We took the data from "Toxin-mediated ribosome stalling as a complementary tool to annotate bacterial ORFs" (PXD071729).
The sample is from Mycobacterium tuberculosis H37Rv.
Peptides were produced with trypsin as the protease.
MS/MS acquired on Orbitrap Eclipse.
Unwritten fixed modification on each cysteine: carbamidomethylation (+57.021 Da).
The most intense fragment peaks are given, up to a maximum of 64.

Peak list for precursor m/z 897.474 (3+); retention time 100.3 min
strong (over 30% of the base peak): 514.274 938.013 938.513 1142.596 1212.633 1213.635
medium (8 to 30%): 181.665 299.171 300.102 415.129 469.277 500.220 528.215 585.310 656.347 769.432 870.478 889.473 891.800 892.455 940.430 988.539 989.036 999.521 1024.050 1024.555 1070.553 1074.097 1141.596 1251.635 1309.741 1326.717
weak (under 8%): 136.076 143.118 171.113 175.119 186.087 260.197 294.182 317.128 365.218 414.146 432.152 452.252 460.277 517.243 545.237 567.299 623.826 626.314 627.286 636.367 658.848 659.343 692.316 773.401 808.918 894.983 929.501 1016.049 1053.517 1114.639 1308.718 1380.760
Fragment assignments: 260.197 y2 | 460.277 y4 | 1114.639 y11 | 1308.718 y13 | 889.473 y18 2+ | 938.013 y19 2+ | 988.539 y20 2+ | 1024.050 y21 2+ | 186.087 b2 | 317.128 b3 | 432.152 b4 | 545.237 b5 | 929.501 y19-NH3 2+ | 300.102 b3-NH3 | 414.146 b4-H2O | 415.129 b4-NH3 | 528.215 b5-NH3 | 627.286 b6-NH3 | 517.243 a5 | 891.800 prec-NH3 3+ | 294.182 int. PPV | 365.218 int. PPVA | 567.299 int. PPVAMA | 989.036 y20 2+ 13C
Potential peptides:
#1 QGMDLVATPPVAMAGHSQGVLAVEALK [fairly confident, 90%]
Formula: C117H196N32O36S2
Explained intensity: 28%
Bonds covered: 12 of 26
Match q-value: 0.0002
Source protein: Probable fatty acid synthase Fas (Fatty acid synthetase) (fas, P95029)
Location: 133-159
Precursor neutral mass: 2689.400 Da
Further peaks fit a co-eluting peptide: AVLNAIAAAETLAAPGANR/2 at m/z 897.50, with 171.113 b2 | 175.119 y1 | 469.277 b5 | 514.274 y5 | 585.310 y6 | 656.347 y7 | 769.432 y8 | 870.478 y9 | 999.521 y10 | 1070.553 y11 | 1141.596 y12 | 1212.633 y13